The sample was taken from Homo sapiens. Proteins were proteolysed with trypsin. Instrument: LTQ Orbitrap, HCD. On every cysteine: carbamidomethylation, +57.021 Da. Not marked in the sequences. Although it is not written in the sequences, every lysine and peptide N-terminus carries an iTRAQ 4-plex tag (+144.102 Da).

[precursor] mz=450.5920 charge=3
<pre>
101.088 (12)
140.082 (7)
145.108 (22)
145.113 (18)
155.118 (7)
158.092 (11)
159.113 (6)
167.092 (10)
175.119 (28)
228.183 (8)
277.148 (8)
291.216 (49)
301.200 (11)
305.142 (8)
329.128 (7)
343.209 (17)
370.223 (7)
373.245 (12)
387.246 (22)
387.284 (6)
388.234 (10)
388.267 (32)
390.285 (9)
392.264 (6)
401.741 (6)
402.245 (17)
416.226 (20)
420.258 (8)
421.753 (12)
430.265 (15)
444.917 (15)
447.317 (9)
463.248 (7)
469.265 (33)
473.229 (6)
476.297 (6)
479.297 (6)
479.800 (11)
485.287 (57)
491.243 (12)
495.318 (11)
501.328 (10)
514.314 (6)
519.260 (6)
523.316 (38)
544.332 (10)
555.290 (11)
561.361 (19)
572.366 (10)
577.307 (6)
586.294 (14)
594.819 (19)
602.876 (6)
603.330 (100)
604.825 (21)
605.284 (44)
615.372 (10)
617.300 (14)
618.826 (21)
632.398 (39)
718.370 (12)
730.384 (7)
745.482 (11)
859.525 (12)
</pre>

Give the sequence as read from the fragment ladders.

The precursor at m/z 450.5920 with charge 3+ has a neutral mass of 1348.754 Da.

y ions: C-terminus first, starting mass water plus a proton (19.018):
y1 175.119: +156.101 = R
y2 447.317: +272.198 = K(+144.10)
y3 561.361: +114.044 = N
y4 632.398: +71.037 = A
y5 745.482: +113.084 = L/I
y6 859.525: +114.043 = N
Whole peptide (MH+) minus the last y ion: 490.24 = a gap (residues unknown)

The b series is read from the N-terminus and starts from a proton (1.007):
b1 305.142: +304.135 = C(+57.02) with the terminal +144.10
b3 491.243: +186.101 = tentatively S + V, order unknown
b4 605.284: +114.041 = N
b5 718.370: +113.086 = L/I

These steps get as far as C<gap 186.101>NLANKR, leaving the gaps open. Mass does not tell L from I, so L stands for either.

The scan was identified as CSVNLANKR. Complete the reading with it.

SV accounts for the 186.101 gap (calc. 186.100).
The peptide's calculated mass is 1348.749 Da.

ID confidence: firm, 99%
Interpreted peaks: 605.284 is b4 | 632.398 is y4 | 523.316 is y8++ | 175.119 is y1 | 145.108 is tag ion | 561.361 is y3 | 430.265 is y6++ | 444.917 is precursor-NH3+++ | 491.243 is b3 | 718.370 is b5 | 373.245 is y5++ | 859.525 is y6 | 421.753 is y6-NH3++ | 745.482 is y5 | 158.092 is y1-NH3 | 479.800 is y7++ | 544.332 is y3-NH3 | 615.372 is y4-NH3 | 447.317 is y2 | 277.148 is a1 | 305.142 is b1 | 463.248 is a3 | 473.229 is b3-H2O | 514.314 is y8-H2O++